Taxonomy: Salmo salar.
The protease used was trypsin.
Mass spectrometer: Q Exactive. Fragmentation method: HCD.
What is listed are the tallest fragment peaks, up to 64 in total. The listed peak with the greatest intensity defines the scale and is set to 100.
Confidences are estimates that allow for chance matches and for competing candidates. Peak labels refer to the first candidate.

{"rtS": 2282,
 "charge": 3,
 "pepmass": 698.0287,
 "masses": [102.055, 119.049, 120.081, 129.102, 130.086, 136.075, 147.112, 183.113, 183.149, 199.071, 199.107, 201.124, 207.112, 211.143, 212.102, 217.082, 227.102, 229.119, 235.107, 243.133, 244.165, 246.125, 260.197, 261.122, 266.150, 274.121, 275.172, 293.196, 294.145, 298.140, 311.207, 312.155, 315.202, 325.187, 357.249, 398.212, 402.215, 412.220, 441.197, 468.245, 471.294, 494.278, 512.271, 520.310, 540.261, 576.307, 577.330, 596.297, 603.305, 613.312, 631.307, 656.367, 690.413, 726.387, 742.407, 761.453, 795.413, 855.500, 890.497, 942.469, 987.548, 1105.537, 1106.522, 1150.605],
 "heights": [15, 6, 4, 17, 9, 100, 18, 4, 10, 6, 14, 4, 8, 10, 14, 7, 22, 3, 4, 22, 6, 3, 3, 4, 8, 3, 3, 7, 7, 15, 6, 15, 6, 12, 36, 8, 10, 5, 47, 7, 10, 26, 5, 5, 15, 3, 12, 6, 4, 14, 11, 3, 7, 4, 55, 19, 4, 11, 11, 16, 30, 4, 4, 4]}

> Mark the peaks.
y1+: 147.112
y2+: 260.197
y3+: 357.249
y4+: 520.310
y5+: 577.330
y6+: 690.413
y7+: 761.453
y8+: 890.497
y9+: 987.548
y9++: 494.278
y10+: 1150.605
b3+: 402.215
b5+: 613.312
b6+: 726.387
b8+: 942.469
b9+: 1105.537
y1-H2O+: 129.102
y1-NH3+: 130.086
b7-H2O+: 795.413
b7-H2O++: 398.212
int LS-H2O: 183.113
int IP-CO: 183.149
int SE-H2O: 199.071
int PE-CO: 199.107
int LS: 201.124
int IP: 211.143
int PN: 212.102
int SE: 217.082
int PE: 227.102
int C(+57.02)I-CO: 246.125
int YP: 261.122
int C(+57.02)I: 274.121
int PEA: 298.140
int IPN: 325.187
int PNLS: 412.220
int PEAIG: 468.245
int PEAIGY: 631.307
immonium E: 102.055
immonium Y: 136.075

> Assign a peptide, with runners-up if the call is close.
1. KC(+57.02)IPNLSEYPEAIGYPIK [secure]